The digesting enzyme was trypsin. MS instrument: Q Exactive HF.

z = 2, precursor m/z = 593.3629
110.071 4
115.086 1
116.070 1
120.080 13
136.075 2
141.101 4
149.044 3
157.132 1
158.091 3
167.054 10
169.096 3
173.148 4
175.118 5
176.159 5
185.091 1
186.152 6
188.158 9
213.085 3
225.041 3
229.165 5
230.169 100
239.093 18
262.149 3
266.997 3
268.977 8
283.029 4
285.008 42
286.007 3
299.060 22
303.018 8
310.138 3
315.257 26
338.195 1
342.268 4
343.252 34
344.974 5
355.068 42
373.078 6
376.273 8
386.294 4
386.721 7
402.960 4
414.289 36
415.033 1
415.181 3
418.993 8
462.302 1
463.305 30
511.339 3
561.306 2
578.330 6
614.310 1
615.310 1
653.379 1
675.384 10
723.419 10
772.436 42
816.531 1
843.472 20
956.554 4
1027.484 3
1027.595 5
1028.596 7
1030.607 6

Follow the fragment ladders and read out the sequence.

Neutral precursor mass: 1184.711 Da, from m/z 593.3629 at charge 2+.

y-ion ladder, read starting at the C-terminus, from H2O plus a proton (19.018):
y1 376.273: +357.255 = K(+229.16)
y2 463.305: +87.032 = S
y3 578.330: +115.025 = D
y4 675.384: +97.054 = P
y5 772.436: +97.052 = P
y6 843.472: +71.036 = A
Whole peptide (MH+) minus the last y ion: 342.25 = L/I with the terminal +229.16

Reading from the N-terminal end, the b series starts at a proton (1.007):
b1 343.252: +342.245 = L/I with the terminal +229.16
b2 414.289: +71.037 = A
b3 511.339: +97.050 = P
b5 723.419: +212.080 = a gap that may be D + P (this step gives no order)
Step from the final b ion to the whole peptide (MH+ - H2O): 444.29 = a gap that may be K(+229.16) + S (this step gives no order)

The assignment is (+229.16)-IAPPDSK(+229.16), and calculation gives its mass as 1184.717 Da. The steps do not tell L from I, so the letters chosen there are not shown by the ladders.

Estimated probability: 0.99
Ion assignments: 376.273 y1; 463.305 y2; 578.330 y3; 675.384 y4; 338.195 y4^2+; 772.436 y5; 386.721 y5^2+; 843.472 y6; 343.252 b1; 414.289 b2; 511.339 b3; 723.419 b5; 561.306 y3-NH3; 315.257 a1; 386.294 a2; 310.138 internal PPD; 230.169 cleaved tag